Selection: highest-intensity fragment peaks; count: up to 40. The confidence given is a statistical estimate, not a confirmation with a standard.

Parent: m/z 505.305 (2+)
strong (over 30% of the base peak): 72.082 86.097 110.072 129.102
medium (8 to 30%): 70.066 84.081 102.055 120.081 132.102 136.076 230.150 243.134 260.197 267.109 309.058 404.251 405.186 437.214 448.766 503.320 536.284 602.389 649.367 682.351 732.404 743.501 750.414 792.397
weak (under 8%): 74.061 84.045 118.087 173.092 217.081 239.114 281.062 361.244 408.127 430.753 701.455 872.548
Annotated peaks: 132.102 y1+ +L, 260.197 y2+ +K, 361.244 y3+ +T, 743.501 y7+, 872.548 y8+ +E, 267.109 b2+ +HE, 437.214 b4+ +GL, 536.284 b5+ +V, 649.367 b6+ +L, 750.414 b7+ +T, 732.404 b7-H2O+, 430.753 b8-H2O++, 239.114 a2+, 230.150 int. TK, 72.082 Imm-V, 74.061 Imm-T, 84.045 Imm-E-H2O, 84.081 Imm-K-NH3, 86.097 Imm-L/I, 102.055 Imm-E, 110.072 Imm-H
Suggested sequence: HEGLVLTKL
Posterior probability: 99%
Mods: none | Formula: C46H80N12O13 | Share of listed intensity explained: 58% | Source protein: Insulin-like growth factor-binding protein 3 receptor (TMEM219, Q86XT9)

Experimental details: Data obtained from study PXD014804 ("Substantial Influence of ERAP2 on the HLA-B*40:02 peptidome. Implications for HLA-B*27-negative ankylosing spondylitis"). Source species: Homo sapiens. The sample: strain: HMy2.C1R transfected with HLA-B*40:02; material: B lymphoblastoid cells; extract: HLA class I-bound peptides (W6/32 immunoaffinity, acid elution). Prep note: protease digestion skipped. Spectra from Q Exactive, fragmentation method HCD.